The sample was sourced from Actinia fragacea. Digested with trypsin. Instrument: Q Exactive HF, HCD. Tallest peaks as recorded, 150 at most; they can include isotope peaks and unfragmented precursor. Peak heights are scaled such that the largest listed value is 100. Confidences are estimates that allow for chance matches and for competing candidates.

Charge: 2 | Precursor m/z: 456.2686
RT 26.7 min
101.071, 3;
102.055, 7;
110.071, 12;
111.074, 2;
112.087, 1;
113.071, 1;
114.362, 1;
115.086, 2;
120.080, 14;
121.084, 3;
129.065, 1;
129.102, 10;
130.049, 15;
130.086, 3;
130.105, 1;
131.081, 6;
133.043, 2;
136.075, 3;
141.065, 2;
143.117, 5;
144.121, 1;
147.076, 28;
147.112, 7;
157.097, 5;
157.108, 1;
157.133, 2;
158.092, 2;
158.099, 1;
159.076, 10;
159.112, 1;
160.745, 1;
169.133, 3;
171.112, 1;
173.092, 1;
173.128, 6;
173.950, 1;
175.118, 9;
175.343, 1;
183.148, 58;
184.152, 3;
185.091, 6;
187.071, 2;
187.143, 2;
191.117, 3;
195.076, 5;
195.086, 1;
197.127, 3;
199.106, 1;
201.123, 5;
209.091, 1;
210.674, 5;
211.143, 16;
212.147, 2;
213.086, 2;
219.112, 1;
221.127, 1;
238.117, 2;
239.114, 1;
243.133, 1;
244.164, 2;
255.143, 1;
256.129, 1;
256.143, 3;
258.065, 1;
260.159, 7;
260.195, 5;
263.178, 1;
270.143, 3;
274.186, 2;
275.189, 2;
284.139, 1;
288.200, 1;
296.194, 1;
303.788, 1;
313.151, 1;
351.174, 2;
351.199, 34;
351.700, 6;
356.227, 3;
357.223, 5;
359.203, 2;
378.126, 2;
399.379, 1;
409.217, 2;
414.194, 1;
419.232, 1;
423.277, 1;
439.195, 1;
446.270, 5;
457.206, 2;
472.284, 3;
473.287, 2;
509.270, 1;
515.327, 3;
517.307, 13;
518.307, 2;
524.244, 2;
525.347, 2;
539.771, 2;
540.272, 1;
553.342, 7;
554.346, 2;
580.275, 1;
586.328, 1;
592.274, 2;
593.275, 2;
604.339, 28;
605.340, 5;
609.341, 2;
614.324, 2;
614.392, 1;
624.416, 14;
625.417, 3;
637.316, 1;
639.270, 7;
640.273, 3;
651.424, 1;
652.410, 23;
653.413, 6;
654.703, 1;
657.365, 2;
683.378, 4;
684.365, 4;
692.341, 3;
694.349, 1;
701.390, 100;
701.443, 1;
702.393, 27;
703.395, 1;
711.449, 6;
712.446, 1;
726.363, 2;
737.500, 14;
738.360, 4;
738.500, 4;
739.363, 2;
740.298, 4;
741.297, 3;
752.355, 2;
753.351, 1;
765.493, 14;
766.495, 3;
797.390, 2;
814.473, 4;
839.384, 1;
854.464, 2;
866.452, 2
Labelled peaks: 101.071 = int AG-CO; 112.087 = R-NH3 immonium; 129.065 = int AG; 131.081 = int SA-CO; 141.065 = int SA-H2O; 157.097 = int PS-CO; 157.108 = y1-H2O; 158.092 = y1-NH3; 159.076 = int SA; 175.118 = y1; 183.148 = a2; 184.152 = a2 isotope; 185.091 = int PS; 211.143 = b2; 212.147 = b2 isotope; 238.117 = int PSA-H2O; 256.129 = int PSA; 288.200 = y2; 313.151 = int PSAG; 351.199 = y7(2+); 351.700 = y7(2+) isotope; 414.194 = int PSAGT; 446.270 = y4; 517.307 = y5; 518.307 = y5 isotope; 586.328 = y6-H2O; 604.339 = y6; 605.340 = y6 isotope; 683.378 = y7-H2O; 684.365 = y7-NH3; 701.390 = y7; 702.393 = y7 isotope; 703.395 = y7 2nd isotope; 814.473 = y8
Likeliest peptide: PLPSAGTLR
Match probability: 0.99
Alternatives: none
Mods: none | Precursor error: -1.1 ppm | Backbone bonds with an ion: 7 of 8 | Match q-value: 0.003 | From protein: Microtubule-associated protein futsch-like (LOC116298974, A0A6P8ICI1) | Neutral mass: 910.523 Da | Stretches of unproven order: G6-T7